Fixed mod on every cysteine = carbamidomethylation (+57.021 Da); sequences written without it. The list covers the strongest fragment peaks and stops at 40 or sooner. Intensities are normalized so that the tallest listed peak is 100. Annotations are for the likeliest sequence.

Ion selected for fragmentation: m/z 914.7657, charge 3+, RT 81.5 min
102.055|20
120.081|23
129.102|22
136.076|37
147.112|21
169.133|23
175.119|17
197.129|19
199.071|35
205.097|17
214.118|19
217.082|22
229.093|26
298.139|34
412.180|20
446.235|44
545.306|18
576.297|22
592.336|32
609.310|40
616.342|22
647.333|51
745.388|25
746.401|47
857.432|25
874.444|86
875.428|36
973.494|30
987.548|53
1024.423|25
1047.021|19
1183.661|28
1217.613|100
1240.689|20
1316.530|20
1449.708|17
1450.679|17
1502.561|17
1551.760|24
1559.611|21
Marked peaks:
mz,ion
147.112,y1 +K
576.297,y5
647.333,y6 +A
746.401,y7 +V
987.548,y9 +IQ
1183.661,y11 +PV
592.336,y11^2
1240.689,y12 +G
1024.423,b8
1316.530,b10 +YE
1502.561,b12 +GE
1559.611,b13 +G
129.102,y1-H2O
857.432,y8-NH3
102.055,immonium E
120.081,immonium F
136.076,immonium Y
Peptide: TQM[Oxidation]HFTFDYEGEGPVIQVATEQAK - probable, 90%
Mods: oxidation on M3 | Theoretical neutral mass: 2741.2643 Da | Precursor error: +4.0 ppm | Explained intensity: 40% | Backbone bonds with an ion: 9 of 23 | Protein: Bet v I/Major latex protein domain-containing protein (AXG93_1847s1210, A0A176VFM2) | Protein positions: 111-134 | Stretches of unproven order: T1-D8, Y9-E10, G11-E12, P14-V15, I16-Q17, T20-A23

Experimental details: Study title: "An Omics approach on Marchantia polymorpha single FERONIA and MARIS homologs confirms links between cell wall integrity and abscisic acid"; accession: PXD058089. The sample originates from Marchantia polymorpha. Sample conditions: run type: fraction series; material: thallus with rhizoids; pooled conditions: Tak-1, Tak-2, Mpfer-1, Mpmri-1; extract: strong cation exchange fractionation; fraction: SCX fraction 7. Digestion was done with trypsin. Instrument and fragmentation method: Q Exactive Plus, HCD.